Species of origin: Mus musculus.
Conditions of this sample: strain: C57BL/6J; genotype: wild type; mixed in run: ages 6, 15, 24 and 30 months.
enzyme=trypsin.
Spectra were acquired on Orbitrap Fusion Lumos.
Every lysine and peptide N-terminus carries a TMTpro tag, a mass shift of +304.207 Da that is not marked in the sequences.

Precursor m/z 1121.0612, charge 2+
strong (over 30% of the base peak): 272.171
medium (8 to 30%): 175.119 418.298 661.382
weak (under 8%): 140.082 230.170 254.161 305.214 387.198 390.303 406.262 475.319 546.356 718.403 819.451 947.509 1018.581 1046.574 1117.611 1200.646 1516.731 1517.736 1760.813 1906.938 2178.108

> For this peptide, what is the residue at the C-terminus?
Arginine (R).

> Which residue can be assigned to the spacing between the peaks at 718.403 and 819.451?
The two peaks differ by 101.048; this matches threonine (T), residue mass 101.048.

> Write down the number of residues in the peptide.
18 residues in total.

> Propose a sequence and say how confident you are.
IGADGTQVAM[Oxidation]VQFTDDPR - very high, 99%

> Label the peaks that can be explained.
175.119 [y1 +R], 272.171 [y2 +P], 387.198 [y3 +D], 418.298 [b1 +I], 475.319 [b2 +G], 546.356 [b3 +A], 661.382 [b4 +D], 718.403 [b5 +G], 819.451 [b6 +T], 947.509 [b7 +Q], 1046.574 [b8 +V], 1117.611 [b9 +A], 254.161 [y2-H2O], 1516.731 [y14-CH4SO], 1200.646 [b10-CH4SO], 390.303 [a1], 1018.581 [a8], 305.214 [intact tag]

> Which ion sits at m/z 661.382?
The peak at m/z 661.382 is the ion b4, which here means the first 4 residues (IGAD), charge 1+.

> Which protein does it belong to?
Collagen alpha-1(XIV) chain (Col14a1, Q80X19), residues 1066 to 1083.

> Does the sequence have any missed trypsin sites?
No missed cleavages.